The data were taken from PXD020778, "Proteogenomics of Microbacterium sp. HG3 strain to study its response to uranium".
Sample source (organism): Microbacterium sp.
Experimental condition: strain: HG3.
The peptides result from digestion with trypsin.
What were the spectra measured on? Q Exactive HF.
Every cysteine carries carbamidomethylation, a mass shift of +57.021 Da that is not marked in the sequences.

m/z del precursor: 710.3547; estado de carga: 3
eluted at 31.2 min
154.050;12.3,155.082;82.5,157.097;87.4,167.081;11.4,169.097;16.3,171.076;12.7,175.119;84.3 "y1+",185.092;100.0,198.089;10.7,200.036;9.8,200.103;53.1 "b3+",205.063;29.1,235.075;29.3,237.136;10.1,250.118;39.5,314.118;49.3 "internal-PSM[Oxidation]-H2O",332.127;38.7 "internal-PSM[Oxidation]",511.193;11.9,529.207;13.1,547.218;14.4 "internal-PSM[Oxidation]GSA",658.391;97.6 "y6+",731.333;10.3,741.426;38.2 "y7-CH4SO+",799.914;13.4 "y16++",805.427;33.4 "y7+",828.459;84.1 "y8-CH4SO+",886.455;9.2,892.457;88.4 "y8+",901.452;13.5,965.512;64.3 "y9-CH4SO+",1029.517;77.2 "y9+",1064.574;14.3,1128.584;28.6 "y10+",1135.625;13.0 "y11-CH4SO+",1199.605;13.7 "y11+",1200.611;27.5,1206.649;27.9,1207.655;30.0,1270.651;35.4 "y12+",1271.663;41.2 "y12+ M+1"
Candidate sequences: {"GAAPSM[Oxidation]GSAIAAVHSM[Oxidation]PTSVVR": "90%"}
Modified residues: oxidation on M6 and oxidation on M16; Precursor mass error: +0.8 ppm; Precursor neutral mass: 2128.042 Da